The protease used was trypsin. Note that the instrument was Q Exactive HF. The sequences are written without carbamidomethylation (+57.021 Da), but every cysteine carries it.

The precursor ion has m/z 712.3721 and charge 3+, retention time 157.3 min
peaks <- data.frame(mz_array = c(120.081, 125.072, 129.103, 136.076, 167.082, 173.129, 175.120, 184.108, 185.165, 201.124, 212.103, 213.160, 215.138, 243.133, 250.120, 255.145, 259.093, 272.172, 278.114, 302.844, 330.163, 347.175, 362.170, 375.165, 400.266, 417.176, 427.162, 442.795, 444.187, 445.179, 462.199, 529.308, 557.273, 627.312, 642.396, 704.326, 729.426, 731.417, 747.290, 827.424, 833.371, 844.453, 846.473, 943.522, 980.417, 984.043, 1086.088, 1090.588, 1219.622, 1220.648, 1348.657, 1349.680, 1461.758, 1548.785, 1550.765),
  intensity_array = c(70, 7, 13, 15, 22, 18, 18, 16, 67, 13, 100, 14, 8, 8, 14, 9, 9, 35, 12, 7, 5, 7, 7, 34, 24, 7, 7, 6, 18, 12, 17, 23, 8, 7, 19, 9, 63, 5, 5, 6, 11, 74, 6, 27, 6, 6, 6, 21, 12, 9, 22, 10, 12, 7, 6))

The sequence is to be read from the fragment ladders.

With m/z 712.3721 and charge 3+, the precursor has a neutral mass of 2134.094 Da.

y ladder as read from the C-terminus, with water plus a proton (19.018) as the base:
y1 175.120: +156.102 = R
y2 272.172: +97.052 = P
y3 400.266: +128.094 = K
y4 529.308: +129.042 = E
y5 642.396: +113.088 = L/I
y6 729.426: +87.030 = S
y7 844.453: +115.027 = D
y8 943.522: +99.069 = V
y9 1090.588: +147.066 = F
y10 1219.622: +129.034 = E
y12 1461.758: +242.136 = a gap that could be E + L/I, or K + N
y13 1548.785: +87.027 = S
MH+ minus the last y ion: 586.32 = an unresolved gap

What the steps support is [586.32]S[242.136]EFVDSLEKPR; they leave the rest open. Read L as L or I.

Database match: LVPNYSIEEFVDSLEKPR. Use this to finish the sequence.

The gap of 586.32 is LVPNY, calculated 586.311.
The gap of 242.136 is IE, calculated 242.127.
Peptide mass: 2134.095 Da (calculated).

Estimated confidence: very strong
Matched peaks: 212.103 [int PN]; 844.453 [y7]; 120.081 [imm(F)]; 185.165 [a2]; 729.426 [y6]; 272.172 [y2]; 375.165 [int PNY]; 943.522 [y8]; 400.266 [y3]; 529.308 [y4]; 1090.588 [y9]; 642.396 [y5]; 173.129 [int SI-CO]; 175.120 [y1]; 462.199 [int PNYS]; 184.108 [int PN-CO]; 136.076 [imm(Y)]; 250.120 [int NY-CO]; 213.160 [b2]; 201.124 [int SI]; 1219.622 [y10]; 1461.758 [y12]; 278.114 [int NY]; 704.326 [int PNYSIE]; 255.145 [y2-NH3]; 259.093 [int EE]; 243.133 [int IE]; 215.138 [int IE-CO]; 1548.785 [y13]; 362.170 [int FVD]; 827.424 [y7-NH3]; 330.163 [int SIE]